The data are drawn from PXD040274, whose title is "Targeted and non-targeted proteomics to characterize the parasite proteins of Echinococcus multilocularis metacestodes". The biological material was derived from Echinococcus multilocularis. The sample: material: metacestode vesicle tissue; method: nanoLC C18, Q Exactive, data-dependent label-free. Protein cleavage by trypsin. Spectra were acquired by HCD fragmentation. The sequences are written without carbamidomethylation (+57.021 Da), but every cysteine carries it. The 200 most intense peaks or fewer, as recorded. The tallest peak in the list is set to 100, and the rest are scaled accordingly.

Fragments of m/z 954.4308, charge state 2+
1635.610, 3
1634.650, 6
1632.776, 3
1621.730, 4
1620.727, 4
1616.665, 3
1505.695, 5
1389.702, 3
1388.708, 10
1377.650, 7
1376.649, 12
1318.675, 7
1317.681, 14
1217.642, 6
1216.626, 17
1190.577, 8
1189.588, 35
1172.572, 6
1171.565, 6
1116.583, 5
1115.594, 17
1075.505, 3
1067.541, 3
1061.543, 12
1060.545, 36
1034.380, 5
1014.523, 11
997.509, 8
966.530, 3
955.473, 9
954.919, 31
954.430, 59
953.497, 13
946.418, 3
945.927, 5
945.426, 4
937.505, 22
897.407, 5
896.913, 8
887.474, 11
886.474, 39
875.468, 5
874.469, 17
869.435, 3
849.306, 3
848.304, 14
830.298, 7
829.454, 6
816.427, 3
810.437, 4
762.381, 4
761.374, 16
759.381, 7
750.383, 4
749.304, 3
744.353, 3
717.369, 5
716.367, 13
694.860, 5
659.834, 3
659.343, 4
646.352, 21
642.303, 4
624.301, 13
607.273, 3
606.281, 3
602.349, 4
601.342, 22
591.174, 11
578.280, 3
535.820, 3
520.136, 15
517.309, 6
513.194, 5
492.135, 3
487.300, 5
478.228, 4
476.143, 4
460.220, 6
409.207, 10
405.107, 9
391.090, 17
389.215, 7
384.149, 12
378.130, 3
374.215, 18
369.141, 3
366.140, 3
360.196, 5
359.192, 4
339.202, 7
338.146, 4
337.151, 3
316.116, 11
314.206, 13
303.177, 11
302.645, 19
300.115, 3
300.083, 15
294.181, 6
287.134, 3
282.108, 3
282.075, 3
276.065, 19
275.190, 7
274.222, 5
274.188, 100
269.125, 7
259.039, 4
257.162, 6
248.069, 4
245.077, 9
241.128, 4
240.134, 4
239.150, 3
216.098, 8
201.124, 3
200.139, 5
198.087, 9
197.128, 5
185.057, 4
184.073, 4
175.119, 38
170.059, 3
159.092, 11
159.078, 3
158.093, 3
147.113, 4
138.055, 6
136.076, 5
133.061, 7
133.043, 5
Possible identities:
- DCDEAKEWIDEKDVR (prob. 99%)
Elemental formula: C79H122N22O31S
Mass error: +5.4 ppm
Matched intensity: 51%
Backbone bonds with an ion: 14 of 14
Protein: Spectrin alpha actinin (EmuJ_000151600, A0A087VZH0)
Residues: 1203-1217
Neutral mass: 1906.847 Da
Order not fixed by the main ion series: none
Fragment annotation: y1 175.12, y2 274.19, y3 389.22, y4 517.31, y5 646.35, y6 761.37, y7 874.47, y8 1060.55, y9 1189.59, y10 1317.68, y10++ 659.34, y11 1388.71, y11++ 694.86, y12++ 759.38, y13 1632.78, y14++ 896.91, b2 276.07, b3 391.09, b4 520.14, b5 591.17, b7 848.30, b8 1034.38, b13 1634.65, y1-NH3 158.09, y2-NH3 257.16, y6-NH3 744.35, y9-H2O 1171.57, y12-H2O++ 750.38, b7-H2O 830.30, b13-H2O 1616.67, a2 248.07, prec-H2O++ 945.43, prec++ 954.43, internal-AK 200.14, internal-DE 245.08, internal-DEA 316.12, internal-CDE 405.11, internal-CDEA 476.14, Imm-C(cam) 133.04, Imm-W 159.09, y2 13C 275.19, y6 13C 762.38, b7 13C 849.31, y7 13C 875.47, y14++ 13C 897.41, prec-H2O++ 13C 945.93, y8 13C 1061.54, y9-H2O 13C 1172.57, y10 13C 1318.68, y11 13C 1389.70